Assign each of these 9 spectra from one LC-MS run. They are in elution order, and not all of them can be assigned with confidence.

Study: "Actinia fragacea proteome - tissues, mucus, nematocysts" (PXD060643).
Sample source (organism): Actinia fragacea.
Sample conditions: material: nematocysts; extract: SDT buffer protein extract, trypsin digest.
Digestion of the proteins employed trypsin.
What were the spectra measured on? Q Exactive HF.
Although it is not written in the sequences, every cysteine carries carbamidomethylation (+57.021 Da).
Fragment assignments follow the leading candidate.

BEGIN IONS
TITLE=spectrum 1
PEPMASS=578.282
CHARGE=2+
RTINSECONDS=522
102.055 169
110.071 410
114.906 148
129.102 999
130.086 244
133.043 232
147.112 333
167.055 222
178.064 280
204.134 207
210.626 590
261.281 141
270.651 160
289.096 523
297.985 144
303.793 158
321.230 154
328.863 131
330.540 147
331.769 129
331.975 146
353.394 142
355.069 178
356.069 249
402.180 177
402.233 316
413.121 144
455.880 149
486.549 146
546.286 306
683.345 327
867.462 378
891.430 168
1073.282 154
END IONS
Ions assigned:
- y1, 147.112
- y2, 204.134
- y4, 402.233
- y6, 546.286
- y7, 683.345
- y9, 867.462
- b2, 289.096
- b3, 402.180
- y1-H2O, 129.102
- y1-NH3, 130.086
- a1, 133.043
- H immonium, 110.071
Suggested sequence: CQLAHGSPTGK
Confidence in the match: firm
Calculated mass: 1154.5502 Da
Specificity: one end was not made by the enzyme

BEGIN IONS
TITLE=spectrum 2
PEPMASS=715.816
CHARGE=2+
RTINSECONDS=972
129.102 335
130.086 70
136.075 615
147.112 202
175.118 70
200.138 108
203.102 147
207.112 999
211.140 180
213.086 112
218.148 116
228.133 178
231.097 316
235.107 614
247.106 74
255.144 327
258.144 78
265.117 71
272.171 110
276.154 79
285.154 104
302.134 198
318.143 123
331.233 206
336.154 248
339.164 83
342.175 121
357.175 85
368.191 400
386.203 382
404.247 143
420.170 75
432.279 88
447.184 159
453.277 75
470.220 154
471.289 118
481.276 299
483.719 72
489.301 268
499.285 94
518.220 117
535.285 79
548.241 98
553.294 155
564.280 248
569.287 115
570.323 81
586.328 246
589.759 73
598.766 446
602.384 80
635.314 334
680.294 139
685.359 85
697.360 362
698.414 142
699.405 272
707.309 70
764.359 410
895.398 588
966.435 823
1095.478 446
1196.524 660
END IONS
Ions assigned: no ion series assigned
Suggested sequence: not identified

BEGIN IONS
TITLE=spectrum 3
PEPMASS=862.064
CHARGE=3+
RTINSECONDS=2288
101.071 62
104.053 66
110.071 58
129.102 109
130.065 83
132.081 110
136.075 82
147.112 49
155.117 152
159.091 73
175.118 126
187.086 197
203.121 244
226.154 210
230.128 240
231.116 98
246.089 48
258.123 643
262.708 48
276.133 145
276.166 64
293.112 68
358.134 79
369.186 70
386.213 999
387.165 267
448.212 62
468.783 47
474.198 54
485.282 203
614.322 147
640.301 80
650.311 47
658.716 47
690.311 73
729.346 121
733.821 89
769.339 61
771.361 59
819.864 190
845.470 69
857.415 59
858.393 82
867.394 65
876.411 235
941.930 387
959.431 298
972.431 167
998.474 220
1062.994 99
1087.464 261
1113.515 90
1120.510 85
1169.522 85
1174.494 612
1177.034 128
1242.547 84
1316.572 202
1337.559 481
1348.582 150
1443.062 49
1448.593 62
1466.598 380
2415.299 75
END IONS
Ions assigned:
- y1, 175.118
- y6, 640.301
- y7, 769.339
- y10, 1113.515
- y11, 1242.547
- y12^2, 690.311
- y13^2, 733.821
- y15^2, 819.864
- y16^2, 876.411
- y17^2, 941.930
- y18^2, 998.474
- y19^2, 1062.994
- y21^2, 1177.034
- b2, 231.116
- b17^2, 972.431
- a2, 203.121
- internal NNE, 358.134
- M immonium, 104.053
- H immonium, 110.071
- Y immonium, 136.075
Suggested sequence: VMNNELMITASHESEKEGSYASR as its M+1 isotope
Confidence in the match: good
Calculated mass: 2582.1741 Da

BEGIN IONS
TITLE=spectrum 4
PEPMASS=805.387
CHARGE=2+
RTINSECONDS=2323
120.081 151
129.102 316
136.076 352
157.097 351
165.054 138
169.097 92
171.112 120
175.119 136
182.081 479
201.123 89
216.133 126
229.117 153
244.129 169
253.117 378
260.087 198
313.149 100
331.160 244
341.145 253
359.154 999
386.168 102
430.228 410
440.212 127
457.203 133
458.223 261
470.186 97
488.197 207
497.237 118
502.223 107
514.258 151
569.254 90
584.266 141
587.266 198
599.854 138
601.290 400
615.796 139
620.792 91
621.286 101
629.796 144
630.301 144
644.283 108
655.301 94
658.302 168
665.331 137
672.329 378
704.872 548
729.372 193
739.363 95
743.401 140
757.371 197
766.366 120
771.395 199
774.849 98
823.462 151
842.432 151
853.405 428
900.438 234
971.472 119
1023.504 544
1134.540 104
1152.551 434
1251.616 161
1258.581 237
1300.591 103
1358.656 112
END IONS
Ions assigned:
- y1, 182.081
- y2, 253.117
- y7, 766.366
- y8, 853.405
- y10, 1023.504
- y11, 1152.551
- y12, 1251.616
- b2, 157.097
- b3, 244.129
- b4, 359.154
- b5, 458.223
- b6, 587.266
- b7, 644.283
- b8, 757.371
- b13, 1258.581
- b13^2, 629.796
- y11-H2O, 1134.540
- b4-H2O, 341.145
- b5-H2O, 440.212
- b6-H2O, 569.254
- b8-H2O, 739.363
- b13-H2O^2, 620.792
- b13-NH3^2, 621.286
- a2, 129.102
- a3, 216.133
- a4, 331.160
- a5, 430.228
- a8, 729.372
- internal GI, 171.112
- internal IS, 201.123
- internal VE, 229.117
- internal GSD, 260.087
- internal GDNV, 386.168
- Y immonium, 136.076
- b13^2 iso1, 630.301
Suggested sequence: VGSDVEGISKGDNVAY
Confidence in the match: firm
Calculated mass: 1608.7631 Da
Specificity: one end was not made by the enzyme

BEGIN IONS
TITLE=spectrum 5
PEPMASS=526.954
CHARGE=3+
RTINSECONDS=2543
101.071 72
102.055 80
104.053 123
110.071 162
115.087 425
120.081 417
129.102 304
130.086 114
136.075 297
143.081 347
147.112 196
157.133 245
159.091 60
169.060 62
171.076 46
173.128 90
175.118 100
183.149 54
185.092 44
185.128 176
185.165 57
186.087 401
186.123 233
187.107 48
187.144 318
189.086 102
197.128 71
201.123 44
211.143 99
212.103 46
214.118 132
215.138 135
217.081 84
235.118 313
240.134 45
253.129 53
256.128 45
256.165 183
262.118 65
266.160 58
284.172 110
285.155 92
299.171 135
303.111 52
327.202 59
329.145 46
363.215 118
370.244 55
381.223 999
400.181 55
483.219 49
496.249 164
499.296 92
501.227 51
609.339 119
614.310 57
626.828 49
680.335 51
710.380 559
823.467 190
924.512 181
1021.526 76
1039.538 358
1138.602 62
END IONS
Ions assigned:
- y1, 147.112
- y2, 284.172
- y3, 381.223
- y4, 496.249
- y5, 609.339
- y6, 710.380
- y7, 823.467
- y8, 924.512
- y9, 1039.538
- y10, 1138.602
- y11^2, 626.828
- b2, 143.081
- b3, 256.165
- b4, 327.202
- y1-H2O, 129.102
- y1-NH3, 130.086
- y2-H2O, 266.160
- y3-H2O, 363.215
- y9-H2O, 1021.526
- a2, 115.087
- internal AI-CO, 157.133
- internal AI, 185.128
- internal AN, 186.087
- internal NV-CO, 186.123
- internal TI-CO, 187.144
- internal DT-CO, 189.086
- internal TI-H2O, 197.128
- internal NV, 214.118
- internal TI, 215.138
- internal DT, 217.081
- internal PH, 235.118
- internal ANV, 285.155
- internal IAN, 299.171
- internal NVD, 329.145
- internal ANVD, 400.181
- H immonium, 110.071
Suggested sequence: AAIANVDTITIDPHK
Confidence in the match: firm
Calculated mass: 1577.8413 Da
Specificity: one end was not made by the enzyme

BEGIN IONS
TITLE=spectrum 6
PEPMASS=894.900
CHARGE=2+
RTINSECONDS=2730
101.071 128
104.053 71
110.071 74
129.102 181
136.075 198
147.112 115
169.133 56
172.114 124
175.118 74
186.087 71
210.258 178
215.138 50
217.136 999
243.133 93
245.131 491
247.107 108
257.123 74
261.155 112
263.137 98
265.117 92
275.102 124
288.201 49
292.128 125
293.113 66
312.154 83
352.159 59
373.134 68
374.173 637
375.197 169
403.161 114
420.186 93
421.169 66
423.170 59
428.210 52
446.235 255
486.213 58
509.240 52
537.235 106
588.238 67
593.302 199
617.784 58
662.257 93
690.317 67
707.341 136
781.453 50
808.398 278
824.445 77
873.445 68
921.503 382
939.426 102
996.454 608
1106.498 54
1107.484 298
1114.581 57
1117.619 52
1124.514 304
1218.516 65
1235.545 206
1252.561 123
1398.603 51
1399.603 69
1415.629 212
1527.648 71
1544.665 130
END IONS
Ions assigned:
- y1, 147.112
- y2, 261.155
- y3, 375.197
- y4, 446.235
- y5, 593.302
- y6, 707.341
- y7, 808.398
- y8, 939.426
- y9, 996.454
- y10, 1124.514
- y11, 1252.561
- y12, 1415.629
- y13, 1544.665
- b2, 245.131
- b3, 374.173
- b4, 537.235
- y1-H2O, 129.102
- y6-NH3, 690.317
- y10-H2O, 1106.498
- y10-NH3, 1107.484
- y11-NH3, 1235.545
- y11-H2O^2, 617.784
- y12-NH3, 1398.603
- y13-NH3, 1527.648
- a2, 217.136
- a4, 509.240
- internal QG, 186.087
- internal IE-CO, 215.138
- internal IE, 243.133
- internal QQ, 257.123
- internal EY-CO, 265.117
- internal EY-H2O, 275.102
- internal YQ, 292.128
- internal EY, 293.113
- internal EYQ-H2O, 403.161
- internal YQQ, 420.186
- internal EYQ, 421.169
- Q immonium, 101.071
- M immonium, 104.053
- Y immonium, 136.075
- y12-NH3 iso1, 1399.603
Suggested sequence: MIEYQQGMTNFANNK
Confidence in the match: firm
Calculated mass: 1787.7971 Da
Specificity: one end was not made by the enzyme

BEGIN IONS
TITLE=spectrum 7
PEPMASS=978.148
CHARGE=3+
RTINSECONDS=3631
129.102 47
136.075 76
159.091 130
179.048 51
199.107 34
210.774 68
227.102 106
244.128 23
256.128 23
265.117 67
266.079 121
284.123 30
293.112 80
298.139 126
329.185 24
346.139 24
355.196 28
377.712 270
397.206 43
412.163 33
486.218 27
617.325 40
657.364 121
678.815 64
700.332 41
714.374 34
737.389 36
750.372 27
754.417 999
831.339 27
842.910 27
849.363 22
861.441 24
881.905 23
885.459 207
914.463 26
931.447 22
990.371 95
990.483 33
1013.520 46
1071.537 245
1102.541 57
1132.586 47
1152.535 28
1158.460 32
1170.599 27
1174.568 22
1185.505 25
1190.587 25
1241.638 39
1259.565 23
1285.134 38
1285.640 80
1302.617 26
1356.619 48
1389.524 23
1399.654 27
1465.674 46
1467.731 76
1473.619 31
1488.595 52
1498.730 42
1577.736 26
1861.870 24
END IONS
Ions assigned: no ion series assigned
Suggested sequence: unassigned

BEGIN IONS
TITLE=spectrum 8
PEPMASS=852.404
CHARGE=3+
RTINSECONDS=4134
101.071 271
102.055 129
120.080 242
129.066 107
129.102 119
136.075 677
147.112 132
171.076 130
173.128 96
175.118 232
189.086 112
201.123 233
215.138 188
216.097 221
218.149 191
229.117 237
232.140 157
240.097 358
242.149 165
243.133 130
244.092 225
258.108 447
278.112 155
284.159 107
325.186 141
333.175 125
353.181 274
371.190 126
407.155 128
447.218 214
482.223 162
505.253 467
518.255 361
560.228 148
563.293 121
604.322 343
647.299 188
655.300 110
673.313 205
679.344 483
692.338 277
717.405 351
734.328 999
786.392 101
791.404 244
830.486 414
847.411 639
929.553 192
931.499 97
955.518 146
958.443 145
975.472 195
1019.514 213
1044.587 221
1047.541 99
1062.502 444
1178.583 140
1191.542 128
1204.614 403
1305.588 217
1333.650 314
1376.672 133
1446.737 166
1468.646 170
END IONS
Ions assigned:
- y1, 147.112
- y2, 218.149
- y3, 333.175
- y4, 447.218
- y5, 518.255
- y6, 647.299
- y7, 734.328
- y8, 847.411
- y9, 975.472
- y10, 1062.502
- y11, 1191.542
- y12, 1305.588
- y13, 1468.646
- b2, 189.086
- b5, 560.228
- b6, 673.313
- b7, 786.392
- y1-H2O, 129.102
- y2-NH3, 201.123
- y9-NH3, 958.443
- b2-H2O, 171.076
- b6-H2O, 655.300
- internal YNE, 407.155
- Q immonium, 101.071
- E immonium, 102.055
- Y immonium, 136.075
Suggested sequence: STQQDLLTSIYNESQISEANDAK
Confidence in the match: fair

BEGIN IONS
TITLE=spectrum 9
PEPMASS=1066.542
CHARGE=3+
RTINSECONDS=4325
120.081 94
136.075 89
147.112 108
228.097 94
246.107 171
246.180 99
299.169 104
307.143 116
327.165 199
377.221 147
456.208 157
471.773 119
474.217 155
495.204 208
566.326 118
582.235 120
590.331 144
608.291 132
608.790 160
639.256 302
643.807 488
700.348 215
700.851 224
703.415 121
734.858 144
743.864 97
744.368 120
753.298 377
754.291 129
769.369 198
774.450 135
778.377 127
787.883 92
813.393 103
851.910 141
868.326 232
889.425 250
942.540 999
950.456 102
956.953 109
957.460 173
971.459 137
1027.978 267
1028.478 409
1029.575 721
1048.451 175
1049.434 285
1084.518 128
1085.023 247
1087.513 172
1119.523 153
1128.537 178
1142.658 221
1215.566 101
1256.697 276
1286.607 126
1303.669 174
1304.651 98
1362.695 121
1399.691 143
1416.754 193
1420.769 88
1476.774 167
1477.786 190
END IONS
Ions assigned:
- y1, 147.112
- y2, 246.180
- y3, 377.221
- y5, 590.331
- y6, 703.415
- y7, 774.450
- y9, 942.540
- y9^2, 471.773
- y10, 1029.575
- y11, 1142.658
- y12, 1256.697
- y14, 1476.774
- b3, 246.107
- b5, 474.217
- b9, 950.456
- b10, 1087.513
- b11, 1215.566
- b11^2, 608.291
- b12, 1286.607
- b12^2, 643.807
- b13, 1399.691
- b13^2, 700.348
- b14^2, 743.864
- b17^2, 889.425
- b19^2, 1027.978
- b20^2, 1084.518
- b3-H2O, 228.097
- b4-H2O, 327.165
- b5-H2O, 456.208
- b14-H2O^2, 734.858
- b15-H2O^2, 778.377
- b16-H2O^2, 851.910
- b21-NH3^2, 1119.523
- internal ALN, 299.169
- internal PAALNV, 566.326
- F immonium, 120.081
- Y immonium, 136.075
- b11^2 iso1, 608.790
- b13^2 iso1, 700.851
- b14^2 iso1, 744.368
- b19^2 iso1, 1028.478
- b20^2 iso1, 1085.023
- y14 iso1, 1477.786
Suggested sequence: SGTVEPHELHQALSSFGYNLSPAALNVMVK as its M+1 isotope
Confidence in the match: firm
Calculated mass: 3195.6023 Da